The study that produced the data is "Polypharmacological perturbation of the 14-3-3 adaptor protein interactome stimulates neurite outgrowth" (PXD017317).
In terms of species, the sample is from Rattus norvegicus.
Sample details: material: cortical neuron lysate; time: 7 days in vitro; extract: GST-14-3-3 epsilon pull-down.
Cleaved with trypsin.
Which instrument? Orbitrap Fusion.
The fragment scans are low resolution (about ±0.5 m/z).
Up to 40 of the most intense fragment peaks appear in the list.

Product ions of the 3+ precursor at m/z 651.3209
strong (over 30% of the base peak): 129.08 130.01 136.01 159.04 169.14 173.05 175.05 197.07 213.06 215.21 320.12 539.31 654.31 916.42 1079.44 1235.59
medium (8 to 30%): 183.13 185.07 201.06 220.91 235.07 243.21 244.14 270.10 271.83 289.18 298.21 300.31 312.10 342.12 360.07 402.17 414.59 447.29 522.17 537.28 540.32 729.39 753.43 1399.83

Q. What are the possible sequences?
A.
1. IEDPVYGVYYVDHINR (confidence 0.99)

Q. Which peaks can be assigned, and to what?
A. y1 +R = 175.05, y2 +N = 289.18, y3 +I = 402.17, y4 +H = 539.31, y4++ = 270.10, y5 +D = 654.31, y6 +V = 753.43, y7 +Y = 916.42, y8 +Y = 1079.44, y10 +GV = 1235.59, b2 +IE = 243.21, y4-NH3 = 522.17, b5-NH3 = 537.28, a2 = 215.21, imm Y = 136.01

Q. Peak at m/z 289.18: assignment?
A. For m/z 289.18, the assignment is y2: the last 2 residues (NR), charge 1+.

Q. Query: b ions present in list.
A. b2.